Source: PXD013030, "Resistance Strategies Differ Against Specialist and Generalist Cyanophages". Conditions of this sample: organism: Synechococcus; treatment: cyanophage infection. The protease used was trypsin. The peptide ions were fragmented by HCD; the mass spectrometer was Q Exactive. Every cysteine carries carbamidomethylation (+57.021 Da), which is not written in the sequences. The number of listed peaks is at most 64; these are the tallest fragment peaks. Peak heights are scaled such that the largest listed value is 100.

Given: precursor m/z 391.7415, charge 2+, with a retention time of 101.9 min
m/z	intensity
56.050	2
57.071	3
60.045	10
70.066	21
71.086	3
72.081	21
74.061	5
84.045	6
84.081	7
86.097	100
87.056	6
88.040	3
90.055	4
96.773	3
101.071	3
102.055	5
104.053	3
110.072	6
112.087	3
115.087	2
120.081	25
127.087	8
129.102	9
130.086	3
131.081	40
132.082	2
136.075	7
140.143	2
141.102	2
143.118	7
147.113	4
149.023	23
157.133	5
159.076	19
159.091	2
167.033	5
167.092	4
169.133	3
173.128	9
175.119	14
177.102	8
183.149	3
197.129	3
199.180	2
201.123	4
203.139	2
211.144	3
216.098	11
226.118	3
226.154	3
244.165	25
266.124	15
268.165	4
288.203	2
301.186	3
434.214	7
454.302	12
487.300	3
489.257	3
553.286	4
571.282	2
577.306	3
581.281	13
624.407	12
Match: SAGLPLPK
Assignment confidence: 95%
Modifications: none
Calculated monoisotopic mass: 781.4698 Da
Mass error: -1.7 ppm
Cleavages seen: 5 of 7
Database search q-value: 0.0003
Observed mass: 781.468 Da
Assignments:
| m/z | ion |
|---|---|
| 60.045 | a1 |
| 70.066 | imm. P |
| 84.081 | imm. K-17 |
| 86.097 | imm. L/I |
| 129.102 | y1-18 |
| 130.086 | y1-17 |
| 131.081 | a2 |
| 147.113 | y1 |
| 159.076 | b2 |
| 183.149 | internal LP-28 |
| 211.144 | internal LP |
| 216.098 | b3 |
| 226.154 | y2-18 |
| 244.165 | y2 |
| 268.165 | internal GLP |
| 454.302 | y4 |
| 624.407 | y6 |